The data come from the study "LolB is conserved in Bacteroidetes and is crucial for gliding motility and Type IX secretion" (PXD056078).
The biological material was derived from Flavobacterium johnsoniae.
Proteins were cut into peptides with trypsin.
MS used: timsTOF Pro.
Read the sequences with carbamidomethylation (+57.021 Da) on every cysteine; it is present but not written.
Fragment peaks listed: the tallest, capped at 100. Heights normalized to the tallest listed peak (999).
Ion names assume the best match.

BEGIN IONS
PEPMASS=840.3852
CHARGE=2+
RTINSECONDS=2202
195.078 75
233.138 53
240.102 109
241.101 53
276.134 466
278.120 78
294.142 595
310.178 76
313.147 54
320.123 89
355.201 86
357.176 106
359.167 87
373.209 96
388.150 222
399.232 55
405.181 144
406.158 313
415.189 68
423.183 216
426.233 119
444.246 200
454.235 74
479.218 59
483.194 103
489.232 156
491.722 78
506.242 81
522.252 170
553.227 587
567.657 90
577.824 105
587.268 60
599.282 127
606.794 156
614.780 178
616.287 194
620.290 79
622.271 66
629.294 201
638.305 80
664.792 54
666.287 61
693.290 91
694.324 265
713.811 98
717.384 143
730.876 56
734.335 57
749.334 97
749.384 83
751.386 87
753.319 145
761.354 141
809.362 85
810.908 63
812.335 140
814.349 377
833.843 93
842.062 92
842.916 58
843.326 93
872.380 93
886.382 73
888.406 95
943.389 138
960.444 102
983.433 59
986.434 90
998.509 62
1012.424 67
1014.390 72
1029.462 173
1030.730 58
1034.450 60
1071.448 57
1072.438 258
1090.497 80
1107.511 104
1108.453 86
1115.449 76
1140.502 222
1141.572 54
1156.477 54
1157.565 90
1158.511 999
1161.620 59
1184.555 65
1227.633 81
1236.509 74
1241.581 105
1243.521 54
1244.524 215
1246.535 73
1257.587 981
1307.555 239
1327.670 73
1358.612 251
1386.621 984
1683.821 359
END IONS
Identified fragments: 294.142 -> y2 +QF; 423.183 -> y3 +E; 522.252 -> y4 +V; 1236.509 -> y10; 1307.555 -> y11 +A; 761.354 -> y13++ +IT; 373.209 -> b4; 444.246 -> b5 +A; 1029.462 -> b10; 1158.511 -> b11 +E; 1257.587 -> b12 +V; 629.294 -> b12++; 1386.621 -> b13 +E; 276.134 -> y2-H2O; 405.181 -> y3-H2O; 406.158 -> y3-NH3; 734.335 -> y6-H2O; 355.201 -> b4-H2O; 426.233 -> b5-H2O; 1140.502 -> b11-H2O; 620.290 -> b12-H2O++; 749.334 -> b14-NH3++; 357.176 -> internal-VEQ
Interpretation: SAITAMEHSTEVEQF
Confidence in the match: 99%
Precursor error: +3.0 ppm
Share of listed intensity explained: 44%
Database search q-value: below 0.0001
Precursor neutral mass: 1678.756 Da
Order not fixed by the main ion series: S1-A2, I3-T4, M6-T10, Q14-F15